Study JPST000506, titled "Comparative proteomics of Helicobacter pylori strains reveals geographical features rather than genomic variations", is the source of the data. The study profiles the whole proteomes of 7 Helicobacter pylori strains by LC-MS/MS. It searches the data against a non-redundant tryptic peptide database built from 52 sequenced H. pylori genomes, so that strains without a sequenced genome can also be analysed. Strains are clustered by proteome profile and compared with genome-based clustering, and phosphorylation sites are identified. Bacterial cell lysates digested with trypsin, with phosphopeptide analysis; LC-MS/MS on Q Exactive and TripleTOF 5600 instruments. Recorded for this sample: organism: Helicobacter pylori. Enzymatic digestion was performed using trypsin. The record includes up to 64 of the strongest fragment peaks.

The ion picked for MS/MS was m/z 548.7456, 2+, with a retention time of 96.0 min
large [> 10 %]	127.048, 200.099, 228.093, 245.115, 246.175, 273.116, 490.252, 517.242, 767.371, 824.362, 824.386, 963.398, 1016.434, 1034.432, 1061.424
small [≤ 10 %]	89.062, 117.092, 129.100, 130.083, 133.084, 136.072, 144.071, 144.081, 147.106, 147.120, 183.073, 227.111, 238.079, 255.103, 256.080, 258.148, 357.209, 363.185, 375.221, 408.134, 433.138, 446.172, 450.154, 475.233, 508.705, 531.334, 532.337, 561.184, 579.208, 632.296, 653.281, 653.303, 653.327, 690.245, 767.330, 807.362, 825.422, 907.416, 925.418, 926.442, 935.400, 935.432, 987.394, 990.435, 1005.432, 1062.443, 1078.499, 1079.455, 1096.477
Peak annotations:
246.175 → y2 +VK
375.221 → y3 +E
490.252 → y4 +D
653.303 → y5 +Y
767.371 → y6 +N
824.386 → y7 +G
925.418 → y8 +T
273.116 → b2 +[+57.0215]-NT
129.100 → y1-H2O
130.083 → y1-NH3
357.209 → y3-H2O
807.362 → y7-NH3
907.416 → y8-H2O
255.103 → b2-H2O
1096.477 → p
408.134 → int(YDE)
136.072 → imm Y
Proposed sequence: [+57.0215]-NTGNYDEVK, 85% or none of these, 15%
PTMs: carbamidomethylation on the N-terminus
Formula: C45H69N13O19
Calculated mass: 1095.4833 Da
Precursor error: -6.0 ppm
Bond coverage: 7 of 8
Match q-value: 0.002
Residues whose order the peaks leave open: V8-K9